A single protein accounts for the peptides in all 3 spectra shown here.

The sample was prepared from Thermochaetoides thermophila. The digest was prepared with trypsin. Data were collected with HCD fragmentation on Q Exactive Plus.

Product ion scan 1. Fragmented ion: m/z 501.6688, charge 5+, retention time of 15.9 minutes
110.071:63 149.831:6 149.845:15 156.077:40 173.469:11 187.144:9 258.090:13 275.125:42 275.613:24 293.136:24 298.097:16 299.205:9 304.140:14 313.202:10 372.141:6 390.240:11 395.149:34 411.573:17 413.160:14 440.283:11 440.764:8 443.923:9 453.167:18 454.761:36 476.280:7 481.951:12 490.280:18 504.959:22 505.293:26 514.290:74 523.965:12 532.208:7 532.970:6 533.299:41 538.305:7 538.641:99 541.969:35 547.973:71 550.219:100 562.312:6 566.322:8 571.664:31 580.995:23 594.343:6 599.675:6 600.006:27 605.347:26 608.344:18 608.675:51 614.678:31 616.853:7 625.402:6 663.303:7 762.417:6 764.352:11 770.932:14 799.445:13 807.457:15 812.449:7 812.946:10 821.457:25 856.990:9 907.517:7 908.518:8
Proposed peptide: [+229.1629]-RAPAPGEAPRPPNTVTIPC[+57.0215]HH [firm]
Ions assigned:
- H immonium, 110.071
- y1, 156.077
- int(PC[+57.0215]), 258.090
- y2-18, 275.125
- y4^2, 275.613
- y2, 293.136
- int(C[+57.0215]H), 298.097
- b4^2, 313.202
- b6^2, 390.240
- int(PC[+57.0215]H), 395.149
- b10^3, 411.573
- b2-17, 440.283
- b11^3, 443.923
- y3, 453.167
- b7^2, 454.761
- b12^3, 476.280
- b8^2, 490.280
- b13^3, 514.290
- y4-18, 532.208
- b14^3, 547.973
- y4, 550.219
- int(PRPPN), 562.312
- b15^3, 580.995
- b10-17^2, 608.344
- b16^3, 614.678
- b10^2, 616.853
- b4, 625.402
- y5, 663.303
- b13-17^2, 762.417
- y6, 764.352
- b13^2, 770.932
- b14-18^2, 812.449
- b14-17^2, 812.946
- b14^2, 821.457
- b7, 908.518

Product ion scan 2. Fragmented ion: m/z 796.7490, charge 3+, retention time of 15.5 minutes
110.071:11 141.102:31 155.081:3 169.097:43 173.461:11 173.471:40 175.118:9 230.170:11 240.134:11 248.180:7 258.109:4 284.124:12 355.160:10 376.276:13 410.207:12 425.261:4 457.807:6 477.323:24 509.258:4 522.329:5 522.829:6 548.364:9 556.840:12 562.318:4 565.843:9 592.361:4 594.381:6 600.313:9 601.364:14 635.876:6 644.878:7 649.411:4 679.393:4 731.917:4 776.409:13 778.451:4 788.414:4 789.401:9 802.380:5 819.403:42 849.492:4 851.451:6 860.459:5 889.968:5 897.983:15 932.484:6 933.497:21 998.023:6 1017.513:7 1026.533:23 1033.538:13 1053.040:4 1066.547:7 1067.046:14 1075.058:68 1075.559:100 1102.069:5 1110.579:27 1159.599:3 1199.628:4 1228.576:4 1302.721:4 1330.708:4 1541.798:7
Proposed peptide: APAPGEAPRPPNTVTIPC[+57.0215]HHIR [firm]
Ions assigned:
- H immonium, 110.071
- a2, 141.102
- int(PG), 155.081
- b2, 169.097
- y1, 175.118
- b3, 240.134
- int(GEA), 258.109
- int(PGE), 284.124
- int(APGE), 355.160
- y6^2, 410.207
- y3, 425.261
- y4, 562.318
- b16-18^2, 776.409
- y6-17, 802.380
- y6, 819.403
- y15^2, 897.983
- y7, 932.484
- y16^2, 933.497
- y17^2, 998.023
- y18-18^2, 1017.513
- y18^2, 1026.533
- y8, 1033.538
- y19-17^2, 1066.547
- y19-17^2 M+1, 1067.046
- y19^2, 1075.058
- y19^2 M+1, 1075.559
- y20-17^2, 1102.069
- y20^2, 1110.579
- y13, 1541.798

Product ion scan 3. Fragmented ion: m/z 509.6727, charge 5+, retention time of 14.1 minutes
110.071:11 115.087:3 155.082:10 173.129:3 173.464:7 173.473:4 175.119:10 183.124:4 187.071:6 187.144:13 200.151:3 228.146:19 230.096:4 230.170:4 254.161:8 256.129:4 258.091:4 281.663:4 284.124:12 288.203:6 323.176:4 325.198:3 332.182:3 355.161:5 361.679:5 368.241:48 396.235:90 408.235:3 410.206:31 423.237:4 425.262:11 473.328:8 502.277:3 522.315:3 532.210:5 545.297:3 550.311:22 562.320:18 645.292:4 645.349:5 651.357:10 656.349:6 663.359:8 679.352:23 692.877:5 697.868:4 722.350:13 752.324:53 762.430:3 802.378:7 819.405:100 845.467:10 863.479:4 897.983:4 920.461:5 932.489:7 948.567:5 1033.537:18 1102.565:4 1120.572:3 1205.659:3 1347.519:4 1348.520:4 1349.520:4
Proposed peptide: RAPAPGEAPRPPNTVTIPC[+57.0215]HHIR [firm]
Ions assigned:
- H immonium, 110.071
- int(PG), 155.082
- y1, 175.119
- int(GE), 187.071
- a2, 200.151
- b2, 228.146
- int(PC[+57.0215]-28), 230.096
- int(PR), 254.161
- int(PC[+57.0215]), 258.091
- y4^2, 281.663
- int(PGE), 284.124
- y2, 288.203
- b3, 325.198
- int(APGE), 355.161
- y5^2, 361.679
- a4, 368.241
- b4, 396.235
- y3-17, 408.235
- y6^2, 410.206
- y3, 425.262
- b10^2, 502.277
- a6, 522.315
- int(PC[+57.0215]HH), 532.210
- y4-17, 545.297
- b6, 550.311
- y4, 562.320
- int(PC[+57.0215]HHI), 645.292
- a7, 651.357
- b13^2, 656.349
- int(PRPPNT), 663.359
- b7, 679.352
- b14-18^2, 697.868
- y5, 722.350
- y6-17, 802.378
- y6, 819.405
- b17^2, 863.479
- y15^2, 897.983
- y7, 932.489
- y8, 1033.537

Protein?
Putative woronin body protein (CTHT_0014000, G0S1L2, Chaetomium thermophilum).

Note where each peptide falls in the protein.
RAPAPGEAPRPPNTVTIPCHH (369-389), RAPAPGEAPRPPNTVTIPCHHIR (369-391), APAPGEAPRPPNTVTIPCHHIR (370-391).

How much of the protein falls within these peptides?
Covered: 23 of 527 residues = 4%.